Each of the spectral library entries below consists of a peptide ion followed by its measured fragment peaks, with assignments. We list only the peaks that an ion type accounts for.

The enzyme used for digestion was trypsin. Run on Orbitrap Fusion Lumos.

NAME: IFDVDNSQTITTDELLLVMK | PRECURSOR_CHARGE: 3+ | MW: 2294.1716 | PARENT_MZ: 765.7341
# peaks
185.09:0.10 "int(TT-H2O)"
187.14:0.25 "int(TI-CO)"
203.10:0.09 "int(TT)"
213.16:0.10 "int(LV)"
215.14:0.11 "int(TI)"
216.10:0.09 "int(SQ)"
217.08:0.09 "int(TD)"
227.18:0.10 "int(LL)"
230.08:0.07 "int(DN)"
233.16:0.79 "a2"
245.08:0.12 "int(DE)"
261.16:0.36 "b2"
263.10:0.08 "int(FD)"
278.15:0.46 "y2"
346.13:0.08 "int(TDE)"
358.16:0.16 "int(DEL)"
376.19:0.44 "b3"
377.22:0.35 "y3"
447.17:0.14 "int(TTDE)"
447.26:0.08 "a4"
471.25:0.11 "int(DELL)"
475.25:0.08 "b4"
490.31:0.34 "y4"
590.29:0.09 "b5"
603.39:0.27 "y5"
704.33:0.07 "b6"
716.48:0.21 "y6"
791.37:0.08 "b7"
845.52:0.22 "y7"
919.41:0.13 "b8"
960.54:0.36 "y8"
1002.46:0.16 "b9-H2O"
1020.46:0.19 "b9"
1061.59:0.47 "y9"
1162.64:1.00 "y10"
1275.72:0.18 "y11"
1376.76:0.10 "y12"
END
ID confidence: very high, 99%

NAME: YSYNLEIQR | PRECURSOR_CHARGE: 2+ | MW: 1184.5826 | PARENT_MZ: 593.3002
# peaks
136.08:1.00 "imm. Y"
175.12:0.15 "y1"
215.14:0.20 "int(LE-CO)"
223.11:0.33 "a2"
233.09:0.08 "b2-H2O"
243.13:0.17 "int(LE)"
251.10:0.12 "b2"
278.11:0.09 "int(YN)"
303.18:0.06 "y2"
396.16:0.04 "b3-H2O"
399.24:0.05 "y3-NH3"
416.26:0.17 "y3"
545.31:0.31 "y4"
658.39:0.30 "y5"
755.41:0.09 "y6-NH3"
772.43:0.53 "y6"
918.47:0.06 "y7-NH3"
935.50:0.47 "y7"
1005.50:0.07 "y8-NH3"
1022.53:0.42 "y8"
END
ID confidence: very high, 99%

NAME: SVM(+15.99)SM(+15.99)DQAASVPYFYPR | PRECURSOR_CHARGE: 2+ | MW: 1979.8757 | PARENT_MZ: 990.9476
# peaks
175.12:0.13 "y1"
272.17:0.25 "y2"
334.14:0.17 "b3"
408.19:0.19 "int(PYF)"
435.23:0.24 "y3"
842.42:1.00 "y6"
941.50:0.16 "y7"
1028.52:0.34 "y8"
1099.56:0.36 "y9"
1170.60:0.34 "y10"
END
ID confidence: very high, 99%

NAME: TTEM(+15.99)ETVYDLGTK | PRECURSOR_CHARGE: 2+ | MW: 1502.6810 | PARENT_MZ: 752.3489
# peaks
129.10:0.37 "y1-H2O"
130.09:0.52 "y1-NH3"
136.08:0.38 "imm. Y"
147.11:0.37 "y1"
175.11:0.24 "a2"
185.09:0.68 "b2-H2O"
203.10:0.40 "b2"
248.16:0.17 "y2"
305.18:0.58 "y3"
314.14:0.55 "b3-H2O"
332.15:0.22 "b3"
418.27:0.92 "y4"
461.17:0.18 "b4-H2O"
479.18:0.17 "b4"
533.29:0.41 "y5"
696.36:1.00 "y6"
795.43:0.61 "y7"
896.47:0.61 "y8"
1007.50:0.26 "y9-H2O"
1025.51:0.72 "y9"
1108.56:0.35 "y10-CH4SO"
1237.60:0.18 "y11-CH4SO"
END
ID confidence: very high, 99%